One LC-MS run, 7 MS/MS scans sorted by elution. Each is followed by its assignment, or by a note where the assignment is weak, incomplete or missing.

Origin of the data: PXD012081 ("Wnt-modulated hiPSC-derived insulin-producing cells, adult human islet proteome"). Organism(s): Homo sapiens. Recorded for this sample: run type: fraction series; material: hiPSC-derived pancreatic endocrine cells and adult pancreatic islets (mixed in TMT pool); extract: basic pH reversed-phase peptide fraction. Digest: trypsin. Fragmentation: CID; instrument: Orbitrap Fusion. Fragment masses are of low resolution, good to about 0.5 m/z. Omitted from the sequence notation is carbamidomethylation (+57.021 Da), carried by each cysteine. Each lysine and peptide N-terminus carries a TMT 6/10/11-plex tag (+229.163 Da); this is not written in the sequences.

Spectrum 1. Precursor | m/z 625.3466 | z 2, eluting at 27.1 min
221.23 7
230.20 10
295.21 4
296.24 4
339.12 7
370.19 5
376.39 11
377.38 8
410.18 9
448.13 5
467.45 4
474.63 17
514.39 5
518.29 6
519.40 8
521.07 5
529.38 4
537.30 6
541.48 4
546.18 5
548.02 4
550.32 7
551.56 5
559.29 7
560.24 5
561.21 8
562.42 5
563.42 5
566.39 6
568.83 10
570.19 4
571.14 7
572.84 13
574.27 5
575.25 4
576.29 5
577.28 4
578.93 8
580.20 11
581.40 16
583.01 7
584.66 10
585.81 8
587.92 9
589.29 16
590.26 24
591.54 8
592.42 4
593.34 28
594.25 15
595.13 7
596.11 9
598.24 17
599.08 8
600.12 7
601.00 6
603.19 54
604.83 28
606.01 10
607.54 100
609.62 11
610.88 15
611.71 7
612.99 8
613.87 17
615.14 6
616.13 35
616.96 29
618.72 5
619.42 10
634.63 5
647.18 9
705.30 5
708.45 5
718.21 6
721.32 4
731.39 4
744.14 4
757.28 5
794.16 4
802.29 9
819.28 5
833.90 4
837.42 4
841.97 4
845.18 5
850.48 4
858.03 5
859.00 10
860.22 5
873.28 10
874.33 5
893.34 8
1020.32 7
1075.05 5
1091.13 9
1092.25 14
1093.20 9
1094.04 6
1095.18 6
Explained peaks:
  603.19 y5
  731.39 y6
  802.29 y7
  873.28 y8
  448.13 b2
  519.40 b3
  647.18 b4
  616.13 precursor-H2O++
  874.33 y8 isotope
Interpretation: FAAQATQQR (0.50)

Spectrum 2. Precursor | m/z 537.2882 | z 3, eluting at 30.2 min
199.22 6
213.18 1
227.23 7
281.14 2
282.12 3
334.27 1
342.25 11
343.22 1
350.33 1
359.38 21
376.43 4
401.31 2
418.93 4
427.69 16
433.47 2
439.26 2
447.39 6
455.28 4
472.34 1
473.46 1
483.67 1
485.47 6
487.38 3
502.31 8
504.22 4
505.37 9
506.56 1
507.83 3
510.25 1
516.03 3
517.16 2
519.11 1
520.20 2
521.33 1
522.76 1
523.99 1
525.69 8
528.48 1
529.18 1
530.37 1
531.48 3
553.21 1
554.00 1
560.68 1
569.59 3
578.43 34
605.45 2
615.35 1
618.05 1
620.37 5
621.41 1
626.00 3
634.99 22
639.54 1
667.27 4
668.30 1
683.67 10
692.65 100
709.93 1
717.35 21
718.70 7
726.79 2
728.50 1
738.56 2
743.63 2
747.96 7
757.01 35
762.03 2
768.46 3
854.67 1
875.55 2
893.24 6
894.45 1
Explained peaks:
  401.31 y3
  667.27 y5
  768.46 y6
  487.38 b3
  605.45 b9++
  668.30 y5 isotope
Interpretation: GSIQQVTHEPER (0.80)

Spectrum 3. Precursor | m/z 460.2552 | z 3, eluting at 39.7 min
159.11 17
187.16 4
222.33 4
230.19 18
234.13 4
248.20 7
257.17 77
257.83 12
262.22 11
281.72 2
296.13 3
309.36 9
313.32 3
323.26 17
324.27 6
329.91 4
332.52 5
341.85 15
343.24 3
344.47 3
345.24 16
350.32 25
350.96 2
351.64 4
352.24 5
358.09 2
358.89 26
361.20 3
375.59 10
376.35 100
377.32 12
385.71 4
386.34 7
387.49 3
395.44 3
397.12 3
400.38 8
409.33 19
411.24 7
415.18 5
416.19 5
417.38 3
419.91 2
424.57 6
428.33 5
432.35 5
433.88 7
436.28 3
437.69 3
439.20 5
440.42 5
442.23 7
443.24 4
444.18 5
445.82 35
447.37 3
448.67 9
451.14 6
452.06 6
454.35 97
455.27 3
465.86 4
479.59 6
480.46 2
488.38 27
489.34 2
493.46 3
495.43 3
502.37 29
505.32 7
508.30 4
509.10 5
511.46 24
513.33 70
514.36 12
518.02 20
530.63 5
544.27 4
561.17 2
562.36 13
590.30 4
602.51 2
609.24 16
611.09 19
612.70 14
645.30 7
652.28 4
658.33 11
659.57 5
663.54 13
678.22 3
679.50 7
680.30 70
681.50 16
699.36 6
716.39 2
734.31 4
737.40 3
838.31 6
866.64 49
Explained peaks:
  376.35 y1
  513.33 y2
  257.17 y2++
  699.36 y3
  350.32 y3++
  518.02 y6++
  345.24 b1
  609.24 b3
  680.30 b4
  866.64 b5
  502.37 b6++
  454.35 precursor-H2O+++
  159.11 imm. W
  377.32 y1 isotope
  514.36 y2 isotope
Interpretation: DTYAWHK (0.80)

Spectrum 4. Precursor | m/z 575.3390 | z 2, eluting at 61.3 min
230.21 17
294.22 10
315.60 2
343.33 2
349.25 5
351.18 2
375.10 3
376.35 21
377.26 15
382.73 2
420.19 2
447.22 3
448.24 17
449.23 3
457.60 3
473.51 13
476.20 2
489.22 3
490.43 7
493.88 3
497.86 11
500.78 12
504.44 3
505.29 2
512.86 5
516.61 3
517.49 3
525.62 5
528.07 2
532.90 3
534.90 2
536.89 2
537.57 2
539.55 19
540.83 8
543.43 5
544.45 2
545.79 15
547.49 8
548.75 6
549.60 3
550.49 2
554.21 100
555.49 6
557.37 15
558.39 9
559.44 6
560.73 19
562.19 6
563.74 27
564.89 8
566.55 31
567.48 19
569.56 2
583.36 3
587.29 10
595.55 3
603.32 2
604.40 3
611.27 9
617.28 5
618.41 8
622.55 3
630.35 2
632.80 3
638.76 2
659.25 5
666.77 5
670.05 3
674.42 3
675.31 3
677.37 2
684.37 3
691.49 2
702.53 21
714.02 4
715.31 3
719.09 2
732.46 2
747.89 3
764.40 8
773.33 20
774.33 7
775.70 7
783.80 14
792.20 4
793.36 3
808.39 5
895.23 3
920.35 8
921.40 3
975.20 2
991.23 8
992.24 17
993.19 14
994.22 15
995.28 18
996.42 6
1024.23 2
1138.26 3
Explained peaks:
  376.35 y1
  473.51 y2
  587.29 y4
  294.22 y4++
  702.53 y5
  773.33 y6
  448.24 b2
  677.37 b5
  349.25 a1
  566.55 precursor-H2O++
  449.23 b2 isotope
Interpretation: FADGGPK (0.50)

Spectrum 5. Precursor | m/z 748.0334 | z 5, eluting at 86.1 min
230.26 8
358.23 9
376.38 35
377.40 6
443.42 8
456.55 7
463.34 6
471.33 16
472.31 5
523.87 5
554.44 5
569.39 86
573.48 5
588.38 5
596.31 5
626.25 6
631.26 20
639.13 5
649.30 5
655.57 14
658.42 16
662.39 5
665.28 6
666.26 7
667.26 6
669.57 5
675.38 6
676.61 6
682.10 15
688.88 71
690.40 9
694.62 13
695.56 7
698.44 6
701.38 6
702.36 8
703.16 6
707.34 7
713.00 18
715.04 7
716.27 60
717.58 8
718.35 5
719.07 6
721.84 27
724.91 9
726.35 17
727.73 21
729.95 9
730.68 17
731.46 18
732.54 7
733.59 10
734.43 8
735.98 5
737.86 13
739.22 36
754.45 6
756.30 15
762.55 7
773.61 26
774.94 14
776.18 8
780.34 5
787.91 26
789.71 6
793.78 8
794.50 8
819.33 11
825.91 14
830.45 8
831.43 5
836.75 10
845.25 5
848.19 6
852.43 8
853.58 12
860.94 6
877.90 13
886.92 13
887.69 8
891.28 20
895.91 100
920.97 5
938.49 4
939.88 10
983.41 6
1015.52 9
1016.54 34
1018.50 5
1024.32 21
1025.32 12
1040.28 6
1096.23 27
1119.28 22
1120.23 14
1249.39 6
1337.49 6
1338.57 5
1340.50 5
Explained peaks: -
Interpretation: not identified

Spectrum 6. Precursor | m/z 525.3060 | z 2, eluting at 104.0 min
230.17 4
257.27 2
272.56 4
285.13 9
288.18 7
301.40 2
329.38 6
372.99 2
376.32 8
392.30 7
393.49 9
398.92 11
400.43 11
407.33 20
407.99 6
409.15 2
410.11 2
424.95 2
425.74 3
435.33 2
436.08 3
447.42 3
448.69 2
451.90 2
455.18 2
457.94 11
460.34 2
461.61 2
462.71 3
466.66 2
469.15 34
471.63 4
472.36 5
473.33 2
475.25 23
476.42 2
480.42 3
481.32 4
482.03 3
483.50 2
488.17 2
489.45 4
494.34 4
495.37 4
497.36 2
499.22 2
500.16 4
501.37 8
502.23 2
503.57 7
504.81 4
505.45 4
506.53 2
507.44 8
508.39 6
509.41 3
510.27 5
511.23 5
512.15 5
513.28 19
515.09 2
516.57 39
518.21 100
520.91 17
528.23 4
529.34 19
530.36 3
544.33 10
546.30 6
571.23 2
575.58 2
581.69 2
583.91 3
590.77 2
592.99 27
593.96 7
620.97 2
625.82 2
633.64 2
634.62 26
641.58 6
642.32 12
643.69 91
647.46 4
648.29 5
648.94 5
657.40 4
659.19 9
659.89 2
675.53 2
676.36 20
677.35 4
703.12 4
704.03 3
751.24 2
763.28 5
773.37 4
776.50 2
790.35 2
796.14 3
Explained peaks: -
Interpretation: unidentified

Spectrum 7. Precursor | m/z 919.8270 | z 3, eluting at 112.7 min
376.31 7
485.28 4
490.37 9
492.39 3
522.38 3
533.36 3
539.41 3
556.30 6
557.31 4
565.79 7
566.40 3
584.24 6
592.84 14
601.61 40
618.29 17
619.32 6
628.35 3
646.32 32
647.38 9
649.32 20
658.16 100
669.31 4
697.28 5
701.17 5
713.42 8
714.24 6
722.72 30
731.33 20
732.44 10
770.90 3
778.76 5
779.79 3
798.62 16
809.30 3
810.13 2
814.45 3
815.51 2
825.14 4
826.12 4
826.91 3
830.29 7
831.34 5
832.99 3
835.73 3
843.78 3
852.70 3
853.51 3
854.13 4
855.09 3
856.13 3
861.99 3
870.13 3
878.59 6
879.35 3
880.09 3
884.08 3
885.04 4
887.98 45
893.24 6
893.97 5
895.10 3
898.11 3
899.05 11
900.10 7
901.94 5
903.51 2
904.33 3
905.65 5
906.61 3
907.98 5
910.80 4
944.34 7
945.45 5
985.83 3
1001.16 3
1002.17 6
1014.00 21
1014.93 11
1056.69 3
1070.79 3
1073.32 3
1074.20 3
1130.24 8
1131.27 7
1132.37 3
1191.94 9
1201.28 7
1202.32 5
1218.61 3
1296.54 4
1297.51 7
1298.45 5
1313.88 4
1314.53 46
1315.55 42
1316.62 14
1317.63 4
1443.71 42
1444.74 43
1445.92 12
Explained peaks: -
Interpretation: unknown